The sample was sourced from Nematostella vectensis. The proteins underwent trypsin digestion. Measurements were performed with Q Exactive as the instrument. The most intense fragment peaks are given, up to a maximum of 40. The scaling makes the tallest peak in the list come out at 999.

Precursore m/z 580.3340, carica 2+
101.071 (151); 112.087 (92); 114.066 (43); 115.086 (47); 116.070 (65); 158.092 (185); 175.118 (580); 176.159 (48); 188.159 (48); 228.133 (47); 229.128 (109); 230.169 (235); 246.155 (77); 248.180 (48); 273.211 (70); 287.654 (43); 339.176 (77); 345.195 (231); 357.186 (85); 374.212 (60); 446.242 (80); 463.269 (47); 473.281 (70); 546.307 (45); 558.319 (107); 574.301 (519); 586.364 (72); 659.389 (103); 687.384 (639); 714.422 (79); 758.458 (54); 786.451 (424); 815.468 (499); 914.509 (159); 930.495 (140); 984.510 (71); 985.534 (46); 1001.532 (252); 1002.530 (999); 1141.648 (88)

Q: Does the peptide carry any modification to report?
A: Yes. On the peptide: a TMT 6/10/11-plex tag on the N-terminus.

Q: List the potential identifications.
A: [+229.1629]-DTQLVQAR
Confidence: secure, 99%

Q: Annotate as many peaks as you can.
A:
imm(Q)	101.071
imm(R-NH3)	112.087
y1-NH3	158.092
y1	175.118
int. VQ	228.133
y2-NH3	229.128
intact tag	230.169
y2	246.155
b1	345.195
y3-NH3	357.186
y3	374.212
b2	446.242
y4	473.281
a3	546.307
b3	574.301
y5	586.364
a4	659.389
b4	687.384
y6	714.422
a5	758.458
b5	786.451
y7	815.468
b6	914.509

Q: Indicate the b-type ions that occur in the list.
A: b1, b2, b3, b4, b5 and b6.

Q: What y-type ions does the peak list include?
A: y1, y2, y3, y4, y5, y6 and y7.

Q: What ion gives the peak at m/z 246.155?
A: m/z 246.155 corresponds to y2, i.e. the last 2 residues (AR), charge 1+.

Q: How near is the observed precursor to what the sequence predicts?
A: Calculated m/z 580.3353 implies an error of -2.2 ppm.